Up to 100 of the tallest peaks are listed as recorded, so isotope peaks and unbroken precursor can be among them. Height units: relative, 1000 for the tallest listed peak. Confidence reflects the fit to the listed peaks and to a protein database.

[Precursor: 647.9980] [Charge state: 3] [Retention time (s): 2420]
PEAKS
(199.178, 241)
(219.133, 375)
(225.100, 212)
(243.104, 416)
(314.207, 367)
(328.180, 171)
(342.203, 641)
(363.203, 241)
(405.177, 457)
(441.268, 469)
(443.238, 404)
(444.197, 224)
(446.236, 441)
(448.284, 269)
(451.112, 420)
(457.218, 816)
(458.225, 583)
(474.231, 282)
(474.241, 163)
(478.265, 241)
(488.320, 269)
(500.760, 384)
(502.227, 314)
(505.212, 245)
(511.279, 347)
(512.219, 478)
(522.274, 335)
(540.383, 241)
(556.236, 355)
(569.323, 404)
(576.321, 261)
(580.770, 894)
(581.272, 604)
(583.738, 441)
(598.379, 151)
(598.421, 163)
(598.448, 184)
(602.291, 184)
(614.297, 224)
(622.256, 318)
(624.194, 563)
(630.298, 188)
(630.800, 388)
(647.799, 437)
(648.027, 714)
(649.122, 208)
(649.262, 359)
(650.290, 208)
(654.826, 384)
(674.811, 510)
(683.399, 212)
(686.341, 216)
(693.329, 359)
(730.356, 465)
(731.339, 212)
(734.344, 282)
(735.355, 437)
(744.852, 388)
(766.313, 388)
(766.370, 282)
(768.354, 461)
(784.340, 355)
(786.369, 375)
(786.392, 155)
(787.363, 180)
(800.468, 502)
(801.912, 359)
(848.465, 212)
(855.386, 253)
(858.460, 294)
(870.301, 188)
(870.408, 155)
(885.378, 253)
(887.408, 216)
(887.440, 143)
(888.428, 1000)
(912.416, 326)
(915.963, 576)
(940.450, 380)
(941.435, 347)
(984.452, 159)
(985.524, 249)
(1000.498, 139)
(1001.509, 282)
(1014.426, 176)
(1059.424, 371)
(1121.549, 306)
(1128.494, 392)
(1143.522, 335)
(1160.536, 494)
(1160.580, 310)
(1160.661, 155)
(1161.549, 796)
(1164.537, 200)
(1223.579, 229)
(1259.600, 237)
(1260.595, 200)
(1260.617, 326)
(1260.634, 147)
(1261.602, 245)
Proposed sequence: LDIIDLVC[Carbamidomethyl]LTGQHSTEK [probable]
Modified residues: carbamidomethylation on C8
Explained intensity: 19%
Backbone bonds with an ion: 6 of 16
Protein match: Signal-transducing adaptor protein 1 (Stap1, Q9JM90)
Position in protein: 69-85
Taxon: Mus musculus
Explained peaks: 786.369 y7, 887.408 y8, 1000.498 y9, 500.760 y9++, 1160.536 y10, 580.770 y10++, 1259.600 y11, 630.298 y11++, 342.203 b3, 683.399 b6, 768.354 y7-H2O, 870.408 y8-NH3, 1143.522 y10-NH3, 735.355 y13-H2O++, 314.207 a3, 581.272 y10++ 13C, 1260.595 y11 13C, 1261.602 y11 13C2

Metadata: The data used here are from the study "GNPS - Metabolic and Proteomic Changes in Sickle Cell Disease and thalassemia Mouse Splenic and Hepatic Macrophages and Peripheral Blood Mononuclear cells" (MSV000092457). Sample species: Mus musculus. Protein cleavage by trypsin. Instrument of acquisition: timsTOF Pro 2.